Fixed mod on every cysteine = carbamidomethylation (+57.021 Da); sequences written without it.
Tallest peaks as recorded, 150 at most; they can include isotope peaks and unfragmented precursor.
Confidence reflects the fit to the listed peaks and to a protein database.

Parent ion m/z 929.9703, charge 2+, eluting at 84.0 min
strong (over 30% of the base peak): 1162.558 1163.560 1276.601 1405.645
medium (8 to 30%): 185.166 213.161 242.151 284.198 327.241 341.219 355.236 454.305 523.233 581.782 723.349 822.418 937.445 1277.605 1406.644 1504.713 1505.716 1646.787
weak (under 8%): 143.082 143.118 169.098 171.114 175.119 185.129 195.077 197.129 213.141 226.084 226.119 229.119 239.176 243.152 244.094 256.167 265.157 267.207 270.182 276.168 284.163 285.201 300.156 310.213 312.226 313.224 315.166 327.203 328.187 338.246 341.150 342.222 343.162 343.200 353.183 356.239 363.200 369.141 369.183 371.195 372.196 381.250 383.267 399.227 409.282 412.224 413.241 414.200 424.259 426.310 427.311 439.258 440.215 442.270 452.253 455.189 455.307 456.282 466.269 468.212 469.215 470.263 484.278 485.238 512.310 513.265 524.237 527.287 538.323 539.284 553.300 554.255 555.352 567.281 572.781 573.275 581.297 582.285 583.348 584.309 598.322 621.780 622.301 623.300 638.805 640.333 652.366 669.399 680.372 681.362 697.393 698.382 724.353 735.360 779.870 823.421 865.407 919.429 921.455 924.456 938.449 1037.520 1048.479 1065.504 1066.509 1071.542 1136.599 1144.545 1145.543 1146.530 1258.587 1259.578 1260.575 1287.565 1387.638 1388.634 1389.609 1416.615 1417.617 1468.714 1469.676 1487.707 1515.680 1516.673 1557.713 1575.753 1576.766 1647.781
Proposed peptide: VIAAVENPQDVTVCSTR 99%
PTMs: only the fixed ones | Calculated mass: 1857.9255 Da | Error: +0.3 ppm | Backbone bonds with an ion: 15 of 16 | Stretches of unproven order: V1-I2
Marked peaks:
| m/z | ion |
|---|---|
| 1162.56 | y10 |
| 1405.65 | y12 |
| 1276.60 | y11 |
| 1163.56 | y10 M+1 |
| 355.24 | b4 |
| 284.20 | b3 |
| 723.35 | y6 |
| 1406.64 | y12 M+1 |
| 1504.71 | y13 |
| 523.23 | y4 |
| 1277.61 | y11 M+1 |
| 213.16 | b2 |
| 822.42 | y7 |
| 185.17 | a2 |
| 937.45 | y8 |
| 581.78 | y10(2+) |
| 242.15 | AAV internal |
| 1646.79 | y15 |
| 327.24 | a4 |
| 454.31 | b5 |
| 1505.72 | y13 M+1 |
| 1065.50 | y9 |
| 622.30 | y5 |
| 1387.64 | y12-18 |
| 1575.75 | y14 |
| 1388.63 | y12-18 M+1 |
| 371.20 | AAVE internal |
| 256.17 | IAA internal |
| 583.35 | b6 |
| 426.31 | a5 |
| 1647.78 | y15 M+1 |
| 697.39 | b7 |
| 1259.58 | y11-17 |
| 363.20 | y3 |
| 582.29 | y10(2+) M+1 |
| 440.22 | VENP internal |
| 1576.77 | y14 M+1 |
| 343.16 | VEN internal |
| 229.12 | VE internal |
| 1145.54 | y10-18 M+1 |
| 356.24 | b4 M+1 |
| 724.35 | y6 M+1 |
| 823.42 | y7 M+1 |
| 1144.55 | y10-18 |
| 171.11 | AV internal |
| 524.24 | y4 M+1 |
| 938.45 | y8 M+1 |
| 226.12 | PQ internal |
| 414.20 | AVEN internal |
| 285.20 | b3 M+1 |
| 175.12 | y1 |
| 1048.48 | y9-17 |
| 143.12 | AV-28 internal |
| 300.16 | AVE internal |
| 276.17 | y2 |
| 244.09 | EN internal |
| 555.35 | a6 |
| 638.81 | y11(2+) |
| 1066.51 | y9 M+1 |
| 573.28 | y10-17(2+) |
| 185.13 | IA internal |
| 1258.59 | y11-18 |
| 1260.58 | y11-17 M+1 |
| 143.08 | AA internal |
| 921.46 | precursor-17(2+) |
| 1136.60 | b11 |
| 226.08 | EN-18 internal |
| 623.30 | y5 M+1 |
| 779.87 | y14-17(2+) |
| 669.40 | a7 |
| 919.43 | y8-18 |
| 427.31 | a5 M+1 |
| 572.78 | y10-18(2+) |
| 455.31 | b5 M+1 |
| 640.33 | PQDVTV internal |
| 455.19 | NPQD internal |
| 372.20 | AAVE internal M+1 |
| 243.15 | AAV internal M+1 |

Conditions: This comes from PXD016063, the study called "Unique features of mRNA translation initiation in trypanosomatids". Species in the dataset: Leishmania tarentolae and Trypanosoma cruzi strain CL Brener. Proteins precipitated with ammonium acetate in methanol, trypsin digested, analysed by nanoLC-MS/MS on a Q Exactive Plus with EASY-nLC 1000. Enzyme: trypsin.